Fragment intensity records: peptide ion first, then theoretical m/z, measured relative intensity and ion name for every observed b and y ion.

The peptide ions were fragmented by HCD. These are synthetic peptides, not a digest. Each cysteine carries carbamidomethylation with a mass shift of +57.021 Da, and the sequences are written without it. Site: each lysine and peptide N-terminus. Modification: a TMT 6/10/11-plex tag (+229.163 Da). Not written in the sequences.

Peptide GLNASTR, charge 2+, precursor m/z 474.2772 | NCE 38
175.119 100 y1+
276.167 9 y2+
287.192 25 b1+
363.199 7 y3+
400.276 36 b2+
434.236 12 y4+
514.319 92 b3+
548.279 14 y5+
585.356 73 b4+
661.363 10 y6+
672.388 58 b5+

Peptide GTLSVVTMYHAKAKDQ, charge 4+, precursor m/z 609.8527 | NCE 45
147.076 7 y1+
287.192 5 b1+
388.239 27 b2+
419.256 5 y7+++
501.323 33 b3+
524.332 7 y5++
559.850 18 y6++
588.355 100 b4+
619.361 9 y3+
628.380 13 y7++
687.424 46 b5+
690.398 10 y4+
709.911 7 y8++
775.432 3 y9++
786.492 15 b6+
887.540 9 b7+
1047.656 2 y5+
1118.693 2 y6+

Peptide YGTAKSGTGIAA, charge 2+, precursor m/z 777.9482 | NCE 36
161.092 3 y2+
393.234 21 b1+
450.255 8 b2+
533.818 11 b6++
551.303 9 b3+
562.329 13 b7++
612.853 24 b8++
622.340 8 b4+
641.364 100 b9++
697.906 61 b10++
733.424 38 b11++
933.557 6 y8+
979.598 1 b5+
1004.594 4 y9+
1066.630 1 b6+
1105.641 3 y10+
1123.651 2 b7+
1162.663 11 y11+
1281.720 2 b9+

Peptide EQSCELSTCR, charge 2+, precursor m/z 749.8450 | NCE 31
175.119 43 y1+
335.150 6 y2+
359.213 61 b1+
487.271 35 b2+
523.229 21 y4+
574.303 9 b3+
636.313 60 y5+
734.334 27 b4+
863.377 100 b5+
925.387 22 y7+
976.461 70 b6+
1012.419 41 y8+
1063.493 43 b7+
1140.477 81 y9+
1164.540 28 b8+
1324.571 24 b9+

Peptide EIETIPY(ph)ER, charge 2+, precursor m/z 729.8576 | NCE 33
175.119 99 y1+
304.162 9 y2+
359.213 87 b1+
472.297 36 b2+
601.339 53 b3+
644.244 96 y4+
702.387 83 b4+
757.328 17 y5+
815.471 100 b5+
858.376 40 y6+
987.418 17 y7+
1100.502 36 y8+
1284.596 14 b8+

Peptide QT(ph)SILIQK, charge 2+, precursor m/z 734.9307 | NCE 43
358.229 60 b1+
376.276 100 y1+
504.334 65 y2+
617.418 42 y3+
730.502 40 y4+
843.586 7 y5+
930.619 12 y6+

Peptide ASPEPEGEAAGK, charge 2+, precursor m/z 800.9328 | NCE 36
301.207 51 b1+
376.276 14 y1+
388.239 96 b2+
433.297 34 y2+
494.269 20 y8++
504.334 30 y3+
575.371 31 y4+
614.335 69 b4+
650.833 6 y11++
704.414 3 y5+
761.435 32 y6+
840.430 18 b6+
890.478 6 y7+
987.531 100 y8+
1026.494 14 b8+
1097.531 14 b9+
1116.573 6 y9+
1168.568 5 b10+
1213.626 61 y10+
1225.590 3 b11+
1300.658 30 y11+

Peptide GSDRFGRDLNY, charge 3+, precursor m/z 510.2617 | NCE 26
182.081 20 y1+
296.124 3 y2+
323.180 23 b4++
409.208 4 y3+
489.251 52 b3+
503.275 5 b7++
520.767 100 y8++
560.788 20 b8++
617.331 15 b9++
674.352 5 b10++
737.358 5 y6+
884.426 17 y7+

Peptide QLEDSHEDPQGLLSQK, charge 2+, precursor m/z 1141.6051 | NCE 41
358.229 100 b1+
376.276 47 y1+
471.313 34 b2+
504.334 26 y2+
591.366 46 y3+
592.275 15 b8++
600.355 28 b3+
704.450 24 y4+
715.382 83 b4+
733.341 6 b11++
802.414 27 b5+
817.534 6 y5+
874.556 21 y6+
939.473 13 b6+
1002.615 7 y7+
1068.516 11 b7+
1099.667 31 y8+
1183.543 27 b8+
1214.694 4 y9+